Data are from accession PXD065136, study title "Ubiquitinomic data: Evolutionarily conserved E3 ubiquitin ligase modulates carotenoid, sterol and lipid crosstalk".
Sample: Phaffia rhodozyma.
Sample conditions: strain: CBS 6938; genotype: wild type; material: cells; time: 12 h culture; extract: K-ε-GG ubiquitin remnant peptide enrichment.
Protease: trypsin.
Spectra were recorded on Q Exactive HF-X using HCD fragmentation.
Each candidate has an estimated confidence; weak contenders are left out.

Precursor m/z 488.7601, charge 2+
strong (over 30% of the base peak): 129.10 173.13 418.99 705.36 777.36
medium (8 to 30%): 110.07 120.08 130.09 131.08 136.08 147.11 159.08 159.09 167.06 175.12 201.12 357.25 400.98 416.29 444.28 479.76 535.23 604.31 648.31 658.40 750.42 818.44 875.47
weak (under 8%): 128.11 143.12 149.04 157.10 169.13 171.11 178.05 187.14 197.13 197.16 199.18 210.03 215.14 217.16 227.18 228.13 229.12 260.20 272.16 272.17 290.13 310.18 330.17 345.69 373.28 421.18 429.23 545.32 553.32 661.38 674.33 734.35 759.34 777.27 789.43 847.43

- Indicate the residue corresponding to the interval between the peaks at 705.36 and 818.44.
  A gap of 113.08 fits leucine or isoleucine (L/I), residue mass 113.08.

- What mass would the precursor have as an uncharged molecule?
  Computed: 975.506 Da. Method: (m/z − 1.00728) × 2.

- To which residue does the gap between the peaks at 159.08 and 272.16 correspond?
  gap=113.08; residue=leucine or isoleucine (L/I); residue mass=113.08

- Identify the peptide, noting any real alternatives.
  TGLTC(cam)SPLK, probability 99%

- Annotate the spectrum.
  705.36 → y6
129.10 → y1-H2O
159.08 → b2
357.25 → y3
604.31 → y5
147.11 → y1
875.47 → y8
444.28 → y4
818.44 → y7
131.08 → a2
479.76 → precursor-H2O++
130.09 → y1-NH3
260.20 → y2
429.23 → y8-H2O++
272.16 → b3